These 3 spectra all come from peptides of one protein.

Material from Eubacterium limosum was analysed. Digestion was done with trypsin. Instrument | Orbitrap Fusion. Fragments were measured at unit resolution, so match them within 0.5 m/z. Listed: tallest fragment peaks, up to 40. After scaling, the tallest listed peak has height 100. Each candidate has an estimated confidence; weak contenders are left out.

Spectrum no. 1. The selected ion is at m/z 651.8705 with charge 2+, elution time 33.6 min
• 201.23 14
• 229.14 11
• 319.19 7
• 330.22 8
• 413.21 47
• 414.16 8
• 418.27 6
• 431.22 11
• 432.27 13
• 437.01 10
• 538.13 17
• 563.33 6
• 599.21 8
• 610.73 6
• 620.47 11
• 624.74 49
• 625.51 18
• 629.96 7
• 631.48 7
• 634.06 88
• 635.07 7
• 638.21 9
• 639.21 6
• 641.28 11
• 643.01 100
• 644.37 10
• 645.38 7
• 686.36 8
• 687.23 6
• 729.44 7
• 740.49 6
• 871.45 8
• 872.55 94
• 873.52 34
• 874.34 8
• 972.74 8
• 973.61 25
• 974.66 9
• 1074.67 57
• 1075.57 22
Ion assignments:
* 319.19 = y3
* 432.27 = y4
* 563.33 = y5
* 872.55 = y8
* 437.01 = y8++
* 973.61 = y9
* 1074.67 = y10
* 538.13 = y10++
* 229.14 = b2
* 330.22 = b3
* 431.22 = b4
* 740.49 = b7
* 871.45 = b8
* 413.21 = b4-H2O
* 201.23 = a2 or y2-NH3
* 643.01 = precursor-H2O++
* 414.16 = b4-H2O isotope
* 873.52 = y8 isotope
* 974.66 = y9 isotope
* 1075.57 = y10 isotope
Peptide call: DITTPVLMLTAK
Conf.: confident, 99%

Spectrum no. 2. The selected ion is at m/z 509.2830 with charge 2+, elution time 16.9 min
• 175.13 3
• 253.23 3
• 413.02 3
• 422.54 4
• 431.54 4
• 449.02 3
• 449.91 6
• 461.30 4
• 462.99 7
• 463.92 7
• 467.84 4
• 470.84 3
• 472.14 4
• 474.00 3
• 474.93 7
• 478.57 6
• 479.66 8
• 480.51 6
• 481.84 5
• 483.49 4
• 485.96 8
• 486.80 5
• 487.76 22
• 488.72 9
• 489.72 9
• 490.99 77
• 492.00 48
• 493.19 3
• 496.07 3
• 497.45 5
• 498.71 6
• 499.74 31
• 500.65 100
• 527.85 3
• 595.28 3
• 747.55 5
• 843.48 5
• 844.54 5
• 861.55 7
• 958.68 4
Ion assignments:
* 175.13 = y1
* 861.55 = y7
* 496.07 = b4
* 595.28 = b5
* 500.65 = precursor-H2O++
Peptide call: RPNQVFTR
Conf.: fairly confident, 90%

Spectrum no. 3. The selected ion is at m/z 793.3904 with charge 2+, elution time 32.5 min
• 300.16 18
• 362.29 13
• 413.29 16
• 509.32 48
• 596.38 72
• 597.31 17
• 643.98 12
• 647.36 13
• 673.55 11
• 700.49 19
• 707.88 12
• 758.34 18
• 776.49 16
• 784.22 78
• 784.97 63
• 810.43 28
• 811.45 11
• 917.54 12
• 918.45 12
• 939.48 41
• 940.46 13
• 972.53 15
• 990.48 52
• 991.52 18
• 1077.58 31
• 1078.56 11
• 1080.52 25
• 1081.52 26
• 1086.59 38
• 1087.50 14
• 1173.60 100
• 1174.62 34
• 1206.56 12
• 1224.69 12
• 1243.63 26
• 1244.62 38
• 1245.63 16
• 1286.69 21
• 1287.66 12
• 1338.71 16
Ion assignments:
* 362.29 = y3
* 509.32 = y4
* 596.38 = y5
* 810.43 = y7
* 939.48 = y8
* 1086.59 = y9
* 1173.60 = y10
* 1286.69 = y11
* 643.98 = y11++
* 700.49 = y12++
* 300.16 = b3
* 413.29 = b4
* 647.36 = b6
* 776.49 = b7
* 990.48 = b9
* 1077.58 = b10
* 1224.69 = b11
* 1338.71 = b12
* 758.34 = b7-H2O
* 972.53 = b9-H2O
* 1206.56 = b11-H2O
* 784.22 = precursor-H2O++
* 597.31 = y5 isotope
* 811.45 = y7 isotope
* 940.46 = y8 isotope
* 991.52 = b9 isotope
* 1078.56 = b10 isotope
* 1087.50 = y9 isotope
* 1174.62 = y10 isotope
* 1287.66 = y11 isotope
Peptide call: GEIISFEDVSFNTK
Conf.: confident, 99%

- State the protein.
  Stage 0 sporulation protein A homolog (B2M23_15580, A0A0U2MG66).

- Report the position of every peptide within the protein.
  DITTPVLMLTAK (70-81), GEIISFEDVSFNTK (125-138), RPNQVFTR (165-172).

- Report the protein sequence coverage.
  34 of 222 residues, which is 15%.